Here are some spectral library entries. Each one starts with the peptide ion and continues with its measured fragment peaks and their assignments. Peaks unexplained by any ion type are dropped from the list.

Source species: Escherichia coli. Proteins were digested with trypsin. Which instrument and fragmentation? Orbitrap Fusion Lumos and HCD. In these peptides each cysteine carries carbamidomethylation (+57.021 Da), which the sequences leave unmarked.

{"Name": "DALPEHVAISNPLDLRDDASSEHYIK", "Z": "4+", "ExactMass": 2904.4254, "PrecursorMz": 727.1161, "peaks": [[159.0769,21,"a2"],[187.0718,29,"b2"],[242.1870,8,"y2-H2O"],[274.1042,13,"DAS internal"],[300.1564,16,"b3"],[586.9626,38,"y15^3+"],[647.3536,8,"PEHVAI internal"],[652.3294,9,"y23^4+"],[652.5798,18,"y23^4+ iso1"],[680.6010,7,"y24^4+"],[680.8494,10,"y24^4+ iso1"],[681.1019,8,"y24^4+ iso2"],[717.3574,19,"y12^2+"],[722.8608,18,"precursor-NH3^4+"],[723.1120,52,"precursor-NH3^4+ iso1"],[723.3621,35,"precursor-NH3^4+ iso2"],[774.8712,18,"y13^2+"],[794.0706,8,"y21^3+"],[831.4142,11,"y14^2+"],[833.4182,15,"b8"],[863.4313,8,"y7"],[869.4363,100,"y23^3+"],[879.9397,69,"y15^2+"],[907.1307,19,"y24^3+"],[907.4653,37,"y24^3+ iso1"],[936.9615,10,"y16^2+"],[937.4631,15,"y16^2+ iso1"],[946.5034,15,"b9"],[980.4775,24,"y17^2+"],[1015.5245,7,"b10-H2O"],[1033.5338,7,"b10"],[1037.0194,10,"y18^2+"],[1072.5371,11,"y19^2+"],[1073.0392,18,"y19^2+ iso1"],[1122.0715,8,"y20^2+"],[1147.5768,12,"b11"]]}
Certainty: confident, 99%

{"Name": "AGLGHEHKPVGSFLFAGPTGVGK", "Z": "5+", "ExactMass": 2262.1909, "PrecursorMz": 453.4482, "peaks": [[204.1349,15,"y2"],[279.6669,47,"y6^2+"],[299.1724,17,"b4"],[303.2036,5,"y3"],[308.1779,9,"y7^2+"],[334.6912,9,"y8-H2O^2+"],[343.6964,6,"y8^2+"],[360.2256,21,"y4"],[408.2253,10,"y9-H2O^2+"],[417.2319,4,"y9^2+"],[439.8965,12,"b13^3+"],[449.8452,20,"precursor-H2O^5+"],[450.0457,22,"precursor-NH3^5+"],[450.2467,19,"precursor-NH3^5+ iso1"],[461.2738,22,"y5"],[477.5916,20,"b14^3+"],[526.6146,8,"b15^3+"],[540.3159,9,"y6-H2O"],[550.2927,4,"b16^3+"],[550.6271,5,"b16^3+ iso1"],[558.3267,32,"y6"],[569.3016,4,"b17^3+"],[569.6344,7,"b17^3+ iso1"],[576.8005,6,"b12-H2O^2+"],[585.8063,14,"b12^2+"],[597.3374,19,"y7-H2O"],[615.3482,36,"y7"],[650.3360,17,"b13-H2O^2+"],[659.3411,100,"b13^2+"],[668.3749,16,"y8-H2O"],[686.3857,24,"y8"],[702.3339,6,"b7"],[706.8787,7,"b14-H2O^2+"],[707.3806,10,"b14-H2O^2+ iso1"],[715.8834,100,"b14^2+"],[780.4125,5,"b15-H2O^2+"],[789.4173,21,"b15^2+"],[789.9191,31,"b15^2+ iso1"]]}
Certainty: confident, 99%

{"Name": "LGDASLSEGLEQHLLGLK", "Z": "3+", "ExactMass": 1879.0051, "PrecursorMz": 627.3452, "peaks": [[159.0770,3,"AS internal"],[171.1134,20,"b2"],[173.1291,3,"SL-CO internal"],[187.0721,2,"DA internal"],[201.1242,3,"SL internal"],[242.1872,6,"y2-H2O"],[244.0937,3,"GDA internal"],[256.0938,2,"DAS-H2O internal"],[274.1045,4,"DAS internal"],[286.1409,31,"b3"],[317.2197,10,"y3"],[329.1834,8,"a4"],[331.1263,3,"GDAS internal"],[357.1784,14,"b4"],[387.1891,2,"DASL internal"],[416.2158,2,"a5"],[426.2002,6,"b5-H2O"],[430.3042,7,"y4"],[444.2109,7,"b5"],[539.2847,4,"b6-H2O"],[543.3889,4,"y5"],[554.3322,11,"y10^2+"],[557.2953,5,"b6"],[609.8484,3,"y11-H2O^2+"],[618.8541,11,"y11^2+"],[621.3420,19,"precursor-H2O^3+"],[653.3633,2,"y12-H2O^2+"],[662.3699,56,"y12^2+"],[680.4481,8,"y6"],[718.9123,37,"y13^2+"],[753.4235,5,"y14-H2O^2+"],[762.4283,75,"y14^2+"],[788.9414,2,"y15-H2O^2+"],[797.9468,33,"y15^2+"],[808.5071,7,"y7"],[846.4551,4,"y16-H2O^2+"],[855.4603,67,"y16^2+"],[874.9658,7,"y17-H2O^2+"],[883.9708,100,"y17^2+"],[937.5499,15,"y8"],[1050.6342,4,"y9"],[1107.6553,18,"y10"],[1236.6984,8,"y11"],[1323.7303,17,"y12"],[1436.8147,2,"y13"],[1450.7219,3,"b14"]]}
Certainty: confident, 99%